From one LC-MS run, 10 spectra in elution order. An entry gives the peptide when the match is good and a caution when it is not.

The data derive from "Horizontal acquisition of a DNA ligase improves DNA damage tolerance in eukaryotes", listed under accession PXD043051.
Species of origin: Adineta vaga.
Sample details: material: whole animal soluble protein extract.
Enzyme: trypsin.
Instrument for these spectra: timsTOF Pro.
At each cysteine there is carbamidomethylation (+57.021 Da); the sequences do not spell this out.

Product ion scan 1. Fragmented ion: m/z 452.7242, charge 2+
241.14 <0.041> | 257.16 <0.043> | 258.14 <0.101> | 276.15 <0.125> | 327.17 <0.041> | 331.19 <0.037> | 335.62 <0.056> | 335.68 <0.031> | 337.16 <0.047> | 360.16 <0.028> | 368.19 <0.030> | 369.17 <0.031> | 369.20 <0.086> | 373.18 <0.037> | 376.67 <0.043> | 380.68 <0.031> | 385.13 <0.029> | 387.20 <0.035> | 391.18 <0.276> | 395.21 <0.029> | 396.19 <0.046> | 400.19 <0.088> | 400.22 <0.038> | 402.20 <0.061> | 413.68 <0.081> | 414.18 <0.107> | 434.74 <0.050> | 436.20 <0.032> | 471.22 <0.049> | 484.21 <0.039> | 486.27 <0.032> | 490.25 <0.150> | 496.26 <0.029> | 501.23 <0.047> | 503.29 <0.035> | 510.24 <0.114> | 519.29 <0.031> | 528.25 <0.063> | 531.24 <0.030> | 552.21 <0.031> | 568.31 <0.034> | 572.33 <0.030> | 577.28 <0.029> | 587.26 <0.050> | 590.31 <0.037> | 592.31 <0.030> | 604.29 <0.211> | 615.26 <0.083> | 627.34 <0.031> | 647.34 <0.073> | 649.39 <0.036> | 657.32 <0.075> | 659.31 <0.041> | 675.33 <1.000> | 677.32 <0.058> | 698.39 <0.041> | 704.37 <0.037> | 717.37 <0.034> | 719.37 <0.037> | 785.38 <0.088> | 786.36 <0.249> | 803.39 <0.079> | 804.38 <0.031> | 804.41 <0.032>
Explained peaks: y2 (276.15), y3 (391.18), y4 (490.25), y5 (604.29), y6 (675.33), y7 (803.39), y7++ (402.20), y2-H2O (258.14), y3-H2O (373.18), y5-NH3 (587.26), y6-H2O (657.32), y7-H2O (785.38), y7-NH3 (786.36), b5-H2O (496.26), ANVD internal (400.19)
Candidate: TQANVDEK, high
Elemental formula: C36H61N11O16
Monoisotopic mass: 903.4298 Da
Cleavages seen: 6 of 7

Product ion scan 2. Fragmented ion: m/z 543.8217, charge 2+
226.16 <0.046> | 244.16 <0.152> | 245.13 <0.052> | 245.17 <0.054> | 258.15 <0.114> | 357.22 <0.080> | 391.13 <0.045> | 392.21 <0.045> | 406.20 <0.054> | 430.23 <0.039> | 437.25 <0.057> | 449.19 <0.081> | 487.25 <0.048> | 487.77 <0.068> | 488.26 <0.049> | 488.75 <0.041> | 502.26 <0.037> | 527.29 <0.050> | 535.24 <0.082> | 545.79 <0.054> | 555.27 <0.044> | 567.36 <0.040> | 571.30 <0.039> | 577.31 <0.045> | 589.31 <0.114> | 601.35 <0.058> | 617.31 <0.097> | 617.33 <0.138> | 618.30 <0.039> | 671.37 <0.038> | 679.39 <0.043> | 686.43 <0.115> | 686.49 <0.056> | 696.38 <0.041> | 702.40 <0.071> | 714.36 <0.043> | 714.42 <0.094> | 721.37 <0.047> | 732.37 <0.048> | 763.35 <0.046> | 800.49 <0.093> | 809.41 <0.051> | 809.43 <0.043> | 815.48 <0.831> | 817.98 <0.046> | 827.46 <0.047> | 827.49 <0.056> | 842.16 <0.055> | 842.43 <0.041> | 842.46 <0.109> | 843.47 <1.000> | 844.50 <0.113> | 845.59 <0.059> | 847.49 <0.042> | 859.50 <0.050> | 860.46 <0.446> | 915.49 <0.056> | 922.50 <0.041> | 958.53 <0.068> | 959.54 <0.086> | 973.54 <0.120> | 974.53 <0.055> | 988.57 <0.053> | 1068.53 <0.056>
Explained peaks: y2 (244.16), y5 (617.33), y7 (860.46), y8 (973.54), b5 (567.36), b6 (714.42), b7 (843.47), y4-H2O (502.26), y7-H2O (842.46), b8-H2O (922.50), a6 (686.43), a7 (815.48), ISR internal (357.22), SRPF internal (488.26)
Candidate: LISRPFEPK, fairly high
Elemental formula: C51H83N13O13
Monoisotopic mass: 1085.6233 Da
Cleavages seen: 6 of 8

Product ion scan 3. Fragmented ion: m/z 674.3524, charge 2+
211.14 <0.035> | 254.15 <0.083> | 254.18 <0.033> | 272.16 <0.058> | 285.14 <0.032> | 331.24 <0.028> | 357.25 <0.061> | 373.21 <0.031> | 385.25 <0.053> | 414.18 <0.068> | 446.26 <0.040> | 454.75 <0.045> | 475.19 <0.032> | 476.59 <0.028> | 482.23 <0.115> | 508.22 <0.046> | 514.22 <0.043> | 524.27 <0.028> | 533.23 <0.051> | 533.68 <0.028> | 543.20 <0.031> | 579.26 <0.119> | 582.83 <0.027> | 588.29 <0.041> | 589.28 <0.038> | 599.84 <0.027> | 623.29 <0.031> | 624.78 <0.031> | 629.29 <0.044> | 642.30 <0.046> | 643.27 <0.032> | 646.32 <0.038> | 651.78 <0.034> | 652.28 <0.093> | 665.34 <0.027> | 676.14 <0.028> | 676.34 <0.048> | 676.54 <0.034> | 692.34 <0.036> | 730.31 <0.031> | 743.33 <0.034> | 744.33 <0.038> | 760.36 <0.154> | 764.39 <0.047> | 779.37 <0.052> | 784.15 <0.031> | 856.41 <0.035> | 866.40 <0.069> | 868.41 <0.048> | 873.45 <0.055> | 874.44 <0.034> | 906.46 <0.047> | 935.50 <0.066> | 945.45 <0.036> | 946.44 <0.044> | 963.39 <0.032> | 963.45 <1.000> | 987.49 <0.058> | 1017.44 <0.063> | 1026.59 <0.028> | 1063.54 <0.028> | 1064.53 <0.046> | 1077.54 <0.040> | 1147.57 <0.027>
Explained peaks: y4 (508.22), y5 (579.26), y6 (692.34), y7 (779.37), y8 (866.40), y9 (963.45), y9++ (482.23), y11 (1147.57), b3 (272.16), b4 (385.25), y9-H2O (945.45), y9-NH3 (946.44), b3-H2O (254.15), parent-H2O++ (665.34)
Candidate: LSAIPSSLANCSK, high
Elemental formula: C56H98N16O20S
Monoisotopic mass: 1346.6864 Da
Cleavages seen: 8 of 12

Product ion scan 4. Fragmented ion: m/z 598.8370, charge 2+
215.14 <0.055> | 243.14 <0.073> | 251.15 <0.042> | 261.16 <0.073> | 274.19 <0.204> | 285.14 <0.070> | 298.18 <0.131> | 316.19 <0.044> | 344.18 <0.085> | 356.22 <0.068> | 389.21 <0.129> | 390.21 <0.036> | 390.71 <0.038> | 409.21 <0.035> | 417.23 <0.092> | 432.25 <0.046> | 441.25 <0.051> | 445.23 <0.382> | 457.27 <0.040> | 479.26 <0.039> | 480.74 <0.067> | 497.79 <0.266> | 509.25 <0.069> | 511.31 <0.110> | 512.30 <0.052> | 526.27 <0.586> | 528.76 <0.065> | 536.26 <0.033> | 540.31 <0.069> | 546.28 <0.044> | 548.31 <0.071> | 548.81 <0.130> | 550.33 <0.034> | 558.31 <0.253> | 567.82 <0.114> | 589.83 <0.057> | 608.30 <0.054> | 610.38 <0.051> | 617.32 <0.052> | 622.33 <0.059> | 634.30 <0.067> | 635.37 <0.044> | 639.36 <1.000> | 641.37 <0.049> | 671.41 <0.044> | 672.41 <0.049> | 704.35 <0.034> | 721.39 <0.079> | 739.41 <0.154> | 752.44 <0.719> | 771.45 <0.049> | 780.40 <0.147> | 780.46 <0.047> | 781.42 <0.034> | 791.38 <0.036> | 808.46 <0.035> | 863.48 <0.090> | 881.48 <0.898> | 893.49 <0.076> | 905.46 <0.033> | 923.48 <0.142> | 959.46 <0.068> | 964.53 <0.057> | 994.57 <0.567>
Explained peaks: y5 (639.36), y6 (752.44), y7 (881.48), y7++ (441.25), y9++ (548.31), b2 (215.14), b3 (316.19), b4 (445.23), b5 (558.31), y5-NH3 (622.33), y7-H2O (863.48), b3-H2O (298.18), b5-H2O (540.31), a4 (417.23), parent-H2O++ (589.83), EI internal (243.14), LTE internal (344.18), LTEI internal (457.27)
Candidate: TLTEINLQHK, low; TLTEILNQHK, very low

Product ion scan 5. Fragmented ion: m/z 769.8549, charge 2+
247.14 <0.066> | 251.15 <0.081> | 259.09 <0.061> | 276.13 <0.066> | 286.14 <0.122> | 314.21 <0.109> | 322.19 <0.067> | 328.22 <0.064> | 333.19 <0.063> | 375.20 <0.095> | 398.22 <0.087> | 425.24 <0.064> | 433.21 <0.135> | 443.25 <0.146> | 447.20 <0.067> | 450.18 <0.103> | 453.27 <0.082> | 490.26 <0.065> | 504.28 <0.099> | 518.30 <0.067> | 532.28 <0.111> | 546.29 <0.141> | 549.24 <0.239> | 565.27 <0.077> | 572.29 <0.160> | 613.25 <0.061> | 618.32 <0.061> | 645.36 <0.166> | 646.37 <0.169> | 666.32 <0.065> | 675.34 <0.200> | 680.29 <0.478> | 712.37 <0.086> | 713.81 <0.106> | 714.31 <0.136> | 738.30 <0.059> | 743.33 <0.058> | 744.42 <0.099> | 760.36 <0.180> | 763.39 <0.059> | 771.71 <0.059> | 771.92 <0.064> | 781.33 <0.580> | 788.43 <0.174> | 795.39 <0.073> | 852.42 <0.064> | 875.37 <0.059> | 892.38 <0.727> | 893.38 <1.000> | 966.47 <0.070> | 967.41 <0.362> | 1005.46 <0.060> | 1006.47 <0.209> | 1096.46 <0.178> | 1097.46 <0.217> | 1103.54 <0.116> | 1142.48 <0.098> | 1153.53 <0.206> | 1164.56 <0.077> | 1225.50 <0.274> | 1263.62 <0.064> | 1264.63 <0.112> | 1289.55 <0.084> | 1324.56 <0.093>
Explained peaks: y3 (450.18), y4 (549.24), y5 (680.29), y6 (781.33), y7 (967.41), y8 (1096.46), y9 (1225.50), y9++ (613.25), y10 (1324.56), b3 (314.21), b4 (443.25), b5 (572.29), b4-H2O (425.24), y8 M+1 (1097.46)
Candidate: TLVEEWTMVCDR, high
Elemental formula: C65H103N17O22S2
Monoisotopic mass: 1537.6905 Da
Cleavages seen: 8 of 11
Probable second peptide in the scan: VGEVFLPDDQDFR/2 at m/z 768.87, with b3 (286.14), y2 (322.19), b5 (532.28), y4 (565.27), b6 (645.36), y7 (892.38), y8 (1005.46)

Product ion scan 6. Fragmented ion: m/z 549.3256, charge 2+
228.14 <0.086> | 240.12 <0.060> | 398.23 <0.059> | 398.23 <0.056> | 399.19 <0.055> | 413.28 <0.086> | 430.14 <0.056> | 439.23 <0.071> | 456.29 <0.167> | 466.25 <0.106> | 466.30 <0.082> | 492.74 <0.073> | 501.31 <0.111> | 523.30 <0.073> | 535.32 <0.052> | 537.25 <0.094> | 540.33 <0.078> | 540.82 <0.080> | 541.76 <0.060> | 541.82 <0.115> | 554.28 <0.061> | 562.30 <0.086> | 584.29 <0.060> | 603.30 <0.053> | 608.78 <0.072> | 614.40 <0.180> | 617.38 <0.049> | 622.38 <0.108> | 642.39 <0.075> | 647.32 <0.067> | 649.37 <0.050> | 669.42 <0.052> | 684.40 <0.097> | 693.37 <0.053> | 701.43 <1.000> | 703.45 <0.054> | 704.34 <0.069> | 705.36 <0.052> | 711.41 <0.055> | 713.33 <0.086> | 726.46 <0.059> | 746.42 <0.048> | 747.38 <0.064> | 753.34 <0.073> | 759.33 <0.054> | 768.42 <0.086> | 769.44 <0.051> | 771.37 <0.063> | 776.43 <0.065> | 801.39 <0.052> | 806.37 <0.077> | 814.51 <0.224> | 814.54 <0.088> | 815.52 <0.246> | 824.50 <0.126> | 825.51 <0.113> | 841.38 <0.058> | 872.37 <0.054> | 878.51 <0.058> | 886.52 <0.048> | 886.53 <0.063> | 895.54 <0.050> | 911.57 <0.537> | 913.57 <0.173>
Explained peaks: y4 (501.31), y5 (614.40), y6 (701.43), y7 (814.51), y8 (911.57), y8++ (456.29), y6-NH3 (684.40), b4-H2O (466.25), parent-H2O++ (540.33), parent-NH3++ (540.82)
Candidate: WPISLVINR, fairly high
Elemental formula: C52H84N14O12
Monoisotopic mass: 1096.6393 Da
Cleavages seen: 5 of 8

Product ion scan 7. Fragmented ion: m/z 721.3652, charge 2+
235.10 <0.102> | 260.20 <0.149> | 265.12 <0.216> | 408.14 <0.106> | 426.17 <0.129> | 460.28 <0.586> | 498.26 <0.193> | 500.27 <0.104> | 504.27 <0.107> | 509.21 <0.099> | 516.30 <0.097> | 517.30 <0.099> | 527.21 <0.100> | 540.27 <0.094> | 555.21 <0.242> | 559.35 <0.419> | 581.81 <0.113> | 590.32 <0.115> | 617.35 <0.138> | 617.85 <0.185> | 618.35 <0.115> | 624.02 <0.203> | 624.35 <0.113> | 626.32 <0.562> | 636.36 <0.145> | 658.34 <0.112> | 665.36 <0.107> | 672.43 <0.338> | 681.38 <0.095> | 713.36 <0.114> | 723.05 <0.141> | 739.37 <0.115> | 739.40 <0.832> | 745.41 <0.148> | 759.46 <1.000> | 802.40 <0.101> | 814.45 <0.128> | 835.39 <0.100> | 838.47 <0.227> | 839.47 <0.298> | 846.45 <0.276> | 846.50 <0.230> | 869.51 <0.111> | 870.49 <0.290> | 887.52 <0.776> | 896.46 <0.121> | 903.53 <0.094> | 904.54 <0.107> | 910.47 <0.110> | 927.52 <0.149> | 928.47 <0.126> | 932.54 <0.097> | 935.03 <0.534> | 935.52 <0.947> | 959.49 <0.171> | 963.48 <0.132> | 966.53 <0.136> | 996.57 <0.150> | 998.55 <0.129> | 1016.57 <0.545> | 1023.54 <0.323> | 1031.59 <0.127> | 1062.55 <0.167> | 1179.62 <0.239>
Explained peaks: y2 (260.20), y4 (460.28), y5 (559.35), y6 (672.43), y7 (759.46), y8 (887.52), b4 (555.21), y8-H2O (869.51), y8-NH3 (870.49), a4 (527.21), EYD internal (408.14)
Candidate: FEYDQSLVEALK, high
Elemental formula: C66H100N14O22
Monoisotopic mass: 1440.7137 Da
Cleavages seen: 6 of 11

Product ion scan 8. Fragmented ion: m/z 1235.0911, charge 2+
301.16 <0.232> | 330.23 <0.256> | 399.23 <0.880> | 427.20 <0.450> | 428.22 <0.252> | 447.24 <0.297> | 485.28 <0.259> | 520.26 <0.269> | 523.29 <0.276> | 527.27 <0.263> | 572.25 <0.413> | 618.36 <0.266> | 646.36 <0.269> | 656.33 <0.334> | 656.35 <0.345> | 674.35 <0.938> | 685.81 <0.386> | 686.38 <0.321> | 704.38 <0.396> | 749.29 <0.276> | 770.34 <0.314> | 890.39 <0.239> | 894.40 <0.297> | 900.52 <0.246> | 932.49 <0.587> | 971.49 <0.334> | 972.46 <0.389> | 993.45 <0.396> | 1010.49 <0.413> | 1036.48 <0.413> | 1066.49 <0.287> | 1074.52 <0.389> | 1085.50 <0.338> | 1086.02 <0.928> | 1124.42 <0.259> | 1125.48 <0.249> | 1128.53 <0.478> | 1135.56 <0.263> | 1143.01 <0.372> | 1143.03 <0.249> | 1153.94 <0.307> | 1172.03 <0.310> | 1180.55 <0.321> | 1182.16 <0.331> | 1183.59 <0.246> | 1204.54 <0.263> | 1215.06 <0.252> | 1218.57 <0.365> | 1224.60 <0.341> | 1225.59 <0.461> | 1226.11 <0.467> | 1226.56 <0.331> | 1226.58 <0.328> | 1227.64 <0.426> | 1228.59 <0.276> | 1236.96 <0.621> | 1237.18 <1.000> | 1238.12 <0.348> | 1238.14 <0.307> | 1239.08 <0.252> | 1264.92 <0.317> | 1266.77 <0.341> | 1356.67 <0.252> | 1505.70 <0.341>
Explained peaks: no assignments
Candidate: not identified

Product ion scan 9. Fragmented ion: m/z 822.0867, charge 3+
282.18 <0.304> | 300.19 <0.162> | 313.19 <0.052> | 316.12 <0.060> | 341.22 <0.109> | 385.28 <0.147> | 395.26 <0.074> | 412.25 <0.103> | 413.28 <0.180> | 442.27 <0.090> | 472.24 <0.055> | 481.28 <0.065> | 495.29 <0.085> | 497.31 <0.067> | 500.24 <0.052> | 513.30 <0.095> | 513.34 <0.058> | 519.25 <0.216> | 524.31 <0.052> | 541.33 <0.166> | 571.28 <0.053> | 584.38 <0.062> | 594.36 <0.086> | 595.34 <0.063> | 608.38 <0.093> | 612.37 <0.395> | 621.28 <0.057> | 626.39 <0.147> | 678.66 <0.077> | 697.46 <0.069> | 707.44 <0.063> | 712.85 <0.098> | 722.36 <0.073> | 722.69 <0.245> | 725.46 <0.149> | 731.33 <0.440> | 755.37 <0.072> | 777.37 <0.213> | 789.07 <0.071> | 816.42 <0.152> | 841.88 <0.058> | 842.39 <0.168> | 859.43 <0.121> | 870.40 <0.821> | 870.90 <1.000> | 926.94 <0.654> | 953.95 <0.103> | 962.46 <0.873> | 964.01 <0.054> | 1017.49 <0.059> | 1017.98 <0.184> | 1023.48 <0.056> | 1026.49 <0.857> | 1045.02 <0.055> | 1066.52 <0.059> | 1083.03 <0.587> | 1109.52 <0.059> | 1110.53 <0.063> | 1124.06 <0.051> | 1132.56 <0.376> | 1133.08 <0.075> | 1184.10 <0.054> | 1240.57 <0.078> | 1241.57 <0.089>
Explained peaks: no assignments
Candidate: no reliable match

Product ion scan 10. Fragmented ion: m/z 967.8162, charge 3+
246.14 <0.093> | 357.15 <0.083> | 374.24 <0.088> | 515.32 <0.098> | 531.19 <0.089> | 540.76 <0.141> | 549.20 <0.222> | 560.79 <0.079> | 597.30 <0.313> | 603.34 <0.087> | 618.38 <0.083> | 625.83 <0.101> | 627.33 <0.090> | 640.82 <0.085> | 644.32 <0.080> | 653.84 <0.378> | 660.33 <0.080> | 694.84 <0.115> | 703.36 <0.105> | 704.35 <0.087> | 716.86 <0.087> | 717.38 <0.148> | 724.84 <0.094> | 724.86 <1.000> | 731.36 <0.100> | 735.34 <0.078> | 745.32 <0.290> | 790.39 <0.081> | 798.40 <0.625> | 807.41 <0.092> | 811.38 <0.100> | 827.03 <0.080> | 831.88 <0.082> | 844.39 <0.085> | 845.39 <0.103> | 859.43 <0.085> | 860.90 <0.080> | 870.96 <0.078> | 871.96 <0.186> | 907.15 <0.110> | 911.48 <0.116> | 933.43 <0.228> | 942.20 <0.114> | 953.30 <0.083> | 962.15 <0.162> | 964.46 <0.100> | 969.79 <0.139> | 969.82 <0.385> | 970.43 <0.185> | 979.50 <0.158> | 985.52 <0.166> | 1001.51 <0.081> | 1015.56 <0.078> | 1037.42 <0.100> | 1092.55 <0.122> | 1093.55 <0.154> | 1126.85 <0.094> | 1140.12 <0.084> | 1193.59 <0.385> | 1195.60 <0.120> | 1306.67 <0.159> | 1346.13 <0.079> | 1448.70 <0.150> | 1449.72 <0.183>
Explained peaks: no assignments
Candidate: unassigned